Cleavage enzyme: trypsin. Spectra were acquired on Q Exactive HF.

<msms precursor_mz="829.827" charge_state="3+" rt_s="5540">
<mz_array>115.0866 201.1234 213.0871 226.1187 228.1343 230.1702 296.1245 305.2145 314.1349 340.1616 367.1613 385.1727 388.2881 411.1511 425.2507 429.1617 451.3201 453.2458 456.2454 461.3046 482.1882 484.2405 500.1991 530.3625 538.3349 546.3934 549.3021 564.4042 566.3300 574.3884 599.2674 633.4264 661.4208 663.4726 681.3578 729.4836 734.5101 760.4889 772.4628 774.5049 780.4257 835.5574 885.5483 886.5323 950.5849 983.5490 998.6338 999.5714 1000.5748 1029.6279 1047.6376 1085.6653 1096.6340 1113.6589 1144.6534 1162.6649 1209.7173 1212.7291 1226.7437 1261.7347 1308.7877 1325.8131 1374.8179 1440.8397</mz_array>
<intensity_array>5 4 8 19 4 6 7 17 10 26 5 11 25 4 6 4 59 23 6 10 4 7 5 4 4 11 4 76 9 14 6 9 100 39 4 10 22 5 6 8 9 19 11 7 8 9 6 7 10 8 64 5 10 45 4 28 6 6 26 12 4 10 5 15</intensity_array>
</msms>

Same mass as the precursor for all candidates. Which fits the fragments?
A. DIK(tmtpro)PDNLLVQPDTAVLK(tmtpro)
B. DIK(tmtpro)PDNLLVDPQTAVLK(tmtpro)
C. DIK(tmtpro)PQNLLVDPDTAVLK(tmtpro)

The answer is C. In terms of matched b and y ions, the counts are 9 for A, 6 for B and 17 for C.

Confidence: confident
Peak annotations:
  451.3201 y1
  564.4042 y2
  663.4726 y3
  734.5101 y4
  835.5574 y5
  950.5849 y6
  1047.6376 y7
  1162.6649 y8
  1261.7347 y9
  1374.8179 y10
  661.4208 b3
  886.5323 b5
  1000.5748 b6
  1113.6589 b7
  1226.7437 b8
  1325.8131 b9
  1440.8397 b10
  546.3934 y2-H2O
  1029.6279 y7-H2O
  1144.6534 y8-H2O
  983.5490 b6-NH3
  1096.6340 b7-NH3
  1209.7173 b8-NH3
  1308.7877 b9-NH3
  201.1234 a2
  633.4264 a3
  1085.6653 a7
  213.0871 int. DP
  226.1187 int. PQ
  228.1343 int. NL
  296.1245 int. PDT-H2O
  314.1349 int. PDT
  340.1616 int. PQN
  385.1727 int. PDTA
  429.1617 int. DPDT
  453.2458 int. PQNL
  484.2405 int. PDTAV
  530.3625 int. K(tmtpro)P
  566.3300 int. PQNLL
  772.4628 int. K(tmtpro)PQN
  305.2145 intact tag